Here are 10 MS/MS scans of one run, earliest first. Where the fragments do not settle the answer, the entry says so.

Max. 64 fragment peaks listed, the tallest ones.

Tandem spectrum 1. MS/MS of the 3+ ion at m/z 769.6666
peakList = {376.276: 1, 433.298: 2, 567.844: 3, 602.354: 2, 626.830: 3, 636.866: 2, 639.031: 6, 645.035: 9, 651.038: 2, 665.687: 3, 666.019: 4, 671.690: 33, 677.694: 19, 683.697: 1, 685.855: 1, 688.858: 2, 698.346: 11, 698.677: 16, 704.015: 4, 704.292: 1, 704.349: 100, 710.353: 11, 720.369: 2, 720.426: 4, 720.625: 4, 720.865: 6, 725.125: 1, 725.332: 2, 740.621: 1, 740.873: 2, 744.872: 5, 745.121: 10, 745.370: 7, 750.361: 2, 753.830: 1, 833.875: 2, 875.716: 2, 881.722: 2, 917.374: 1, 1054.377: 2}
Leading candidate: (tmt)-RNNYK(tmt)S(ph)S(ph)S(ph)ES(ph)K(tmt)
Estimated probability: 90%
Not ruled out: -
Labelled peaks: 376.276: y1, 567.844: b5(2+), 602.354: b6-98(2+), 685.855: b7-98(2+), 833.875: b9-98(2+), 917.374: b10-98(2+)

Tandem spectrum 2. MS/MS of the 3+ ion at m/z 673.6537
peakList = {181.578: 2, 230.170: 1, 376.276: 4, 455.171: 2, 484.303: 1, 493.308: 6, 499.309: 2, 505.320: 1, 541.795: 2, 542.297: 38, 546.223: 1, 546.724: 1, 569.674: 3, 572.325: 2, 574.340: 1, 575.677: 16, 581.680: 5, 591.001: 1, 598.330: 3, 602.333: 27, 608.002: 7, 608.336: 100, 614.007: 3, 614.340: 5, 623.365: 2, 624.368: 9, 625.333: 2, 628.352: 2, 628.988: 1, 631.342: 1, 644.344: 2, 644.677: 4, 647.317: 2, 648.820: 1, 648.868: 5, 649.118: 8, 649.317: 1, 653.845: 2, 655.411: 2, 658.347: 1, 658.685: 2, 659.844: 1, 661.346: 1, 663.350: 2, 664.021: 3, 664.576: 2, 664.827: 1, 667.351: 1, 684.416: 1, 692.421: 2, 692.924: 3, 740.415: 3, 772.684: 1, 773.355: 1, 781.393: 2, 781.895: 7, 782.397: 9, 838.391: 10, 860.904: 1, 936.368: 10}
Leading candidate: (tmt)-LS(ph)SEK(tmt)PS(ph)S(ph)EK(tmt)
Estimated probability: 55%
Not ruled out: (tmt)-LSS(ph)EK(tmt)PS(ph)S(ph)EK(tmt) (confidence 40%)
Labelled peaks under the best match: 376.276: y1, 505.320: y2, 936.368: y5, 647.317: y6(2+), 542.297: b5(2+), 574.340: y3-98, 838.391: y5-98, 598.330: y6-98(2+), 499.309: b3-98, 628.352: b4-98, 493.308: b5-98(2+), 625.333: b7-98(2+), 773.355: b9-98(2+), 230.170: tag ion

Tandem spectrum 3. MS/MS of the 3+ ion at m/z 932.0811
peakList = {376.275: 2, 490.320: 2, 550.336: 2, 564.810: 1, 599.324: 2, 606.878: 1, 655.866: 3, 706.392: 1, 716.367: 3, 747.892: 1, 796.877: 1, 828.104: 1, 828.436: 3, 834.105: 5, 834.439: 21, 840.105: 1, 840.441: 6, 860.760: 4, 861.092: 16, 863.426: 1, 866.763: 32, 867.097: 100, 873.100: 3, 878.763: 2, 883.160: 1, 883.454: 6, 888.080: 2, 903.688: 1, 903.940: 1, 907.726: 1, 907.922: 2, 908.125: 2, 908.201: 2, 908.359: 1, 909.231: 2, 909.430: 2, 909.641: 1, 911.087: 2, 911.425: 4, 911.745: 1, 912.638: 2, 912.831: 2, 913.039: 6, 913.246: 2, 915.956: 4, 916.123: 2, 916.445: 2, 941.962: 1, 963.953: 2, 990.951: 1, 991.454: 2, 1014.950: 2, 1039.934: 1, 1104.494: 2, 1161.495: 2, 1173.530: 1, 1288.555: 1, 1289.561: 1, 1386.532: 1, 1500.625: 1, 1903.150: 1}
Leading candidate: (tmt)-EEIDMQES(ph)DIS(ph)K(tmt)NS(ph)NK(tmt)
Estimated probability: 90%
Not ruled out: -
Labelled peaks: 376.275: y1, 490.320: y2, 564.810: y5(2+), 1039.934: y12(2+), 716.367: b4, 1104.494: b7, 1386.532: b9, 599.324: y6-98(2+), 655.866: y7-98(2+), 796.877: y9-98(2+), 990.951: y12-98(2+), 1173.530: b8-98, 1288.555: b9-98, 991.454: y12-98(2+) isotope, 1289.561: b9-98 isotope

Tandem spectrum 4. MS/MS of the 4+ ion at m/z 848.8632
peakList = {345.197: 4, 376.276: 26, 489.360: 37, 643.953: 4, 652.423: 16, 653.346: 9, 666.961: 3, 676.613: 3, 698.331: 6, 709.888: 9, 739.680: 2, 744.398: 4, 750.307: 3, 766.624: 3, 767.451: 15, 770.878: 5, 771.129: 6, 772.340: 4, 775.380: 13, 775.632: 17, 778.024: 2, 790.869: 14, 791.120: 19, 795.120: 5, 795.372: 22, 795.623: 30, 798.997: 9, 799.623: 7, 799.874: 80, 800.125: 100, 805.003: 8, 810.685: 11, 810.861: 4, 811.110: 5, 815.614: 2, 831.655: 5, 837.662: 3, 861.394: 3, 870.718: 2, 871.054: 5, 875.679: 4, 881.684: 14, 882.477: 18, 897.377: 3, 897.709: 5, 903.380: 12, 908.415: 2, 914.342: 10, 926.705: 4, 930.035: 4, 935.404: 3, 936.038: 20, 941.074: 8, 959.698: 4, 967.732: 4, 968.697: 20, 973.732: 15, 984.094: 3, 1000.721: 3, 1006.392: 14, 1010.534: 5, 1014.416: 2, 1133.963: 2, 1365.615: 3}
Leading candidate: (tmt)-DTHDYSK(tmt)LS(ph)S(ph)C(cam)DS(ph)STQDDYLK(tmt)
Estimated probability: 40%
Not ruled out: (tmt)-DTHDYSK(tmt)LS(ph)S(ph)C(cam)DSS(ph)TQDDYLK(tmt) (confidence 35%); (tmt)-DTHDYSK(tmt)LS(ph)S(ph)C(cam)DSST(ph)QDDYLK(tmt) (confidence 15%)
Labelled peaks under the best match: 376.276: y1, 489.360: y2, 652.423: y3, 767.451: y4, 882.477: y5, 1010.534: y6, 1365.615: y9, 345.197: b1, 698.331: b4, 861.394: b5, 653.346: b7(2+), 709.888: b8(2+), 1014.416: b12(2+), 676.613: b12(3+), 837.662: b16(3+), 914.342: b18(3+), 968.697: b19(3+), 1006.392: b20(3+), 744.398: b9-98(2+)

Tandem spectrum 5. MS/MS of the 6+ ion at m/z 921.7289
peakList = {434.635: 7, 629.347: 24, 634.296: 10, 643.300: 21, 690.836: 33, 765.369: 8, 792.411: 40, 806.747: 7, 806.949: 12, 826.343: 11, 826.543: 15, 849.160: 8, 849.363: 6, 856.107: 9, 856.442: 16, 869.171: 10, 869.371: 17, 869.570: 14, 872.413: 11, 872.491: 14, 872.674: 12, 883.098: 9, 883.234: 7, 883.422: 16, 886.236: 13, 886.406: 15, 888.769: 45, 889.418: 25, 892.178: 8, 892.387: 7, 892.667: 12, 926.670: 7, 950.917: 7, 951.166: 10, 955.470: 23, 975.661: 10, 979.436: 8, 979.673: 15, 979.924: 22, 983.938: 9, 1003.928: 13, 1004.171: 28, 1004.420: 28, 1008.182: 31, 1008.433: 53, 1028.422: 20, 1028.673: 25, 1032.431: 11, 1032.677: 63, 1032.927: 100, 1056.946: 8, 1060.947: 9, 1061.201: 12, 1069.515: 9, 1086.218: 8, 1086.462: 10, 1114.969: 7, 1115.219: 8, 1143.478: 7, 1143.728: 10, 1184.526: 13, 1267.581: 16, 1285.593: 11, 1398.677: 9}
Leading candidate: (tmt)-DGNIYYNDTINDS(ph)S(ph)NDDYGEDEADDGYNS(ph)RDHDK(tmt)PNK(tmt)K(tmt)
Estimated probability: 30%
Not ruled out: -
Labelled peaks: 434.635: y5(3+), 629.347: b4, 792.411: b5, 955.470: b6, 1069.515: b7, 1285.593: b9, 1398.677: b10, 1267.581: b9-18

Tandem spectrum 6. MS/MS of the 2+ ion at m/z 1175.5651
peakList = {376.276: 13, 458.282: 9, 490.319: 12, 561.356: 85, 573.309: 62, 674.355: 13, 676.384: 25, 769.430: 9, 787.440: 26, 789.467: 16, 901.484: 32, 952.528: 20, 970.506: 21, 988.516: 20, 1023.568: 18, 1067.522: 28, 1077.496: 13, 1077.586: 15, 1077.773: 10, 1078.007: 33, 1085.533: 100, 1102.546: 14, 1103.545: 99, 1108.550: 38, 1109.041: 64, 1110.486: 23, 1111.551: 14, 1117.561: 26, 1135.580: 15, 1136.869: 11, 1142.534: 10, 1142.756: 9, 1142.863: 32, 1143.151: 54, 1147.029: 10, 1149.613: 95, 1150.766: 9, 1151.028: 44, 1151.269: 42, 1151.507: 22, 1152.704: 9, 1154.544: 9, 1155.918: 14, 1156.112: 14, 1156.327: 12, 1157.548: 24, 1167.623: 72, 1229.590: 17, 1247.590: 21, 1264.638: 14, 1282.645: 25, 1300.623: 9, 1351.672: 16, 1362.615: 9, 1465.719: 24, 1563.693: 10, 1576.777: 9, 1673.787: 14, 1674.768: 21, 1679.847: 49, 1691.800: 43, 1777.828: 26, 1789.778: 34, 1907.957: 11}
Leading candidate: (tmt)-DIDTLNSN(deam)GS(ph)AYIDANK(tmt)
Estimated probability: 90%
Not ruled out: -
Labelled peaks: 376.276: y1, 490.319: y2, 561.356: y3, 676.384: y4, 789.467: y5, 952.528: y6, 1023.568: y7, 1247.590: y9, 1362.615: y10, 1563.693: y12, 1777.828: y14, 458.282: b2, 573.309: b3, 674.355: b4, 787.440: b5, 901.484: b6, 988.516: b7, 1103.545: b8, 1789.778: b14, 1149.613: y9-98, 1264.638: y10-98, 1351.672: y11-98, 1465.719: y12-98, 1679.847: y14-98, 1907.957: y16-98, 769.430: b5-18, 970.506: b7-18, 1085.533: b8-18, 1229.590: b10-98, 1300.623: b11-98, 1576.777: b13-98, 1691.800: b14-98

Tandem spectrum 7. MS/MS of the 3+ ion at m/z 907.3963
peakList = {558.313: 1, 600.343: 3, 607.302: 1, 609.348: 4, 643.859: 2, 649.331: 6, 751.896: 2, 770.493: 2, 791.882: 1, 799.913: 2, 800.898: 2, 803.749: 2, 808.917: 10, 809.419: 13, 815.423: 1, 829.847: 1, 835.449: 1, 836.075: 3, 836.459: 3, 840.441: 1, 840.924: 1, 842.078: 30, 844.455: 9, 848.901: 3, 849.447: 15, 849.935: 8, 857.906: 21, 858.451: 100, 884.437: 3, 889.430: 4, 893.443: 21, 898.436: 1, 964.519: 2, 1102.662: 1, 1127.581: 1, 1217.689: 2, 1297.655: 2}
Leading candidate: (tmt)-SYEELIYS(ph)DMS(ph)S(ph)NRVTK(tmt)
Estimated probability: 20%
Not ruled out: (tmt)-SYEELIYS(ph)DMSS(ph)NRVT(ph)K(tmt) (confidence 20%); (tmt)-SYEELIYS(ph)DMS(ph)SNRVT(ph)K(tmt) (confidence 15%)
Labelled peaks under the best match: 964.519: b6, 1127.581: b7, 607.302: y8-98(2+), 829.847: y11-98(2+)

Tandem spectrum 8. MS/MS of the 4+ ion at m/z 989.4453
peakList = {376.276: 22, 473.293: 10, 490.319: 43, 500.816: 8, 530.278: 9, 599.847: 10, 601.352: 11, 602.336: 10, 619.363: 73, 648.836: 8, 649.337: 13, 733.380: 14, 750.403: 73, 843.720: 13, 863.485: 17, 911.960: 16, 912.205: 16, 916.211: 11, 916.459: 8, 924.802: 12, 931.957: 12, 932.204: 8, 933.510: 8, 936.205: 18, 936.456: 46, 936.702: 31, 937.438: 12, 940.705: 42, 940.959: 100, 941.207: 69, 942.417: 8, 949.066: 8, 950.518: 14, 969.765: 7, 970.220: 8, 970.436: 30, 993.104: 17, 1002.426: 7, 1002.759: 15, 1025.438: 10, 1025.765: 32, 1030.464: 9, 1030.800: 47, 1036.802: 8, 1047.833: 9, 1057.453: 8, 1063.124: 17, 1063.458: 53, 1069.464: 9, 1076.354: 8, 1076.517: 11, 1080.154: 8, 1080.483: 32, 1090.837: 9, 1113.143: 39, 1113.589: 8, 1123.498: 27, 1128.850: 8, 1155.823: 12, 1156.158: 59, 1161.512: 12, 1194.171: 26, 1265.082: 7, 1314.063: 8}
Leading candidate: (tmt)-NADK(tmt)LS(ph)ESNS(ph)S(ph)K(tmt)DEIS(ph)EYSLMENK(tmt)
Estimated probability: 25%
Not ruled out: (tmt)-NADK(tmt)LS(ph)ES(ph)NS(ph)SK(tmt)DEIS(ph)EYSLMENK(tmt) (confidence 20%); (tmt)-NADK(tmt)LS(ph)ES(ph)NSS(ph)K(tmt)DEIS(ph)EYSLMENK(tmt) (confidence 20%); (tmt)-NADK(tmt)LS(ph)ES(ph)NS(ph)S(ph)K(tmt)DEISEYSLMENK(tmt) (confidence 15%)
Labelled peaks under the best match: 376.276: y1, 490.319: y2, 619.363: y3, 750.403: y4, 863.485: y5, 950.518: y6, 1113.589: y7, 530.278: b3, 500.816: b5(2+), 648.836: b7(2+), 1002.426: b18(3+), 1155.823: b22(3+), 473.293: y2-17, 601.352: y3-18, 602.336: y3-17, 733.380: y4-17, 599.847: b7-98(2+), 649.337: b7(2+) isotope, 1002.759: b18(3+) isotope

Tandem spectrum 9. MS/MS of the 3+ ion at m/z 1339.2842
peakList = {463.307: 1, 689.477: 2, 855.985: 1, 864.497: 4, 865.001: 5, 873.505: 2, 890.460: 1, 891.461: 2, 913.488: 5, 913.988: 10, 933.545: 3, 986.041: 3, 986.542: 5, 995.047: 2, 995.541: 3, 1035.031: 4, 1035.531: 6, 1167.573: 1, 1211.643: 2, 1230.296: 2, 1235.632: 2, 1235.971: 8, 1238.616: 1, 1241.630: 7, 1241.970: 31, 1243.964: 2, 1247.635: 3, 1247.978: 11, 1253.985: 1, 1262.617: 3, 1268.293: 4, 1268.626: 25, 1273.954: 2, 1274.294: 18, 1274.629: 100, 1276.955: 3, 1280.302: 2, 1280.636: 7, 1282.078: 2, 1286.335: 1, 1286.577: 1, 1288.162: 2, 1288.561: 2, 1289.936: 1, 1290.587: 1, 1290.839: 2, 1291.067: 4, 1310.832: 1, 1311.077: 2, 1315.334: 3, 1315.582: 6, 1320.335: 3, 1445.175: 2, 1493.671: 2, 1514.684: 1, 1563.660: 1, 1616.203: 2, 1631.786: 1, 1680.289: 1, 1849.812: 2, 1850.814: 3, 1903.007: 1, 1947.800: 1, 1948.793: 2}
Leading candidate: (tmt)-K(tmt)K(tmt)ES(ph)LENNDGADS(ph)IC(cam)S(ph)EYDEDILSK(tmt)
Estimated probability: 80%
Not ruled out: -
Labelled peaks: 463.307: y2, 689.477: y4, 933.545: y6, 1211.643: y8, 1947.800: y13, 855.985: b8(2+), 913.488: b9(2+), 1035.031: b12(2+), 1849.812: y13-98, 864.497: b9-98(2+), 986.041: b12-98(2+), 865.001: b9-98(2+) isotope, 913.988: b9(2+) isotope, 986.542: b12-98(2+) isotope, 1035.531: b12(2+) isotope, 1850.814: y13-98 isotope, 1948.793: y13 isotope

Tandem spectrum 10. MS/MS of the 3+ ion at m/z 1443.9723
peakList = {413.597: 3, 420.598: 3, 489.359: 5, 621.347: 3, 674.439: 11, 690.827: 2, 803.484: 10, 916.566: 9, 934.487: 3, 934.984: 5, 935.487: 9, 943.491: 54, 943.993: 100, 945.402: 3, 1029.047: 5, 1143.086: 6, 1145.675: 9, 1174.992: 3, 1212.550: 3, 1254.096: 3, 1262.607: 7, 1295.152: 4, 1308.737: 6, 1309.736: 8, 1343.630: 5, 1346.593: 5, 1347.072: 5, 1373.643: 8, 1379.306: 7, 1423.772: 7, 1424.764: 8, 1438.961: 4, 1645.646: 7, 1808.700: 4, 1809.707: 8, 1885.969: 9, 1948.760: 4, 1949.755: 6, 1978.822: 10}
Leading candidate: (tmt)-YIDGNT(ph)YDS(ph)NIYS(ph)ANNGIPTTYDYTQIEGQLK(tmt)
Estimated probability: 60%
Not ruled out: (tmt)-YIDGNTY(ph)DS(ph)NIYS(ph)ANNGIPTTYDYTQIEGQLK(tmt) (confidence 15%); (tmt)-YIDGNT(ph)Y(ph)DSNIYS(ph)ANNGIPTTYDYTQIEGQLK(tmt) (confidence 10%)
Labelled peaks under the best match: 489.359: y2, 674.439: y4, 803.484: y5, 916.566: y6, 1145.675: y8, 1308.737: y9, 1423.772: y10, 1885.969: y14, 943.491: y14(2+), 621.347: b3, 1645.646: b11, 1808.700: b12, 934.487: y14-18(2+), 934.984: y14-17(2+), 1948.760: b14-98, 935.487: y14-17(2+) isotope, 943.993: y14(2+) isotope, 1309.736: y9 isotope, 1424.764: y10 isotope, 1809.707: b12 isotope, 1949.755: b14-98 isotope

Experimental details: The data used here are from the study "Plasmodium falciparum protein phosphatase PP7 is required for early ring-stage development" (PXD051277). In terms of species, the sample is from Plasmodium falciparum 3D7. Experimental condition: strain: 3D7 DiCre PP7-HA:loxP; material: schizonts (saponin-lysed parasite pellet); medium: RPMI 1640 with Albumax II in human erythrocytes; extract: SMOAC phosphopeptide enrichment, basic reversed-phase fractionation; tmt channels: vehicle (DMSO) vs rapamycin-induced PP7 disruption, 5 each; fraction: fraction 4. The peptides come from proteins digested with trypsin. MS2 spectra: CID, acquired on Orbitrap Eclipse.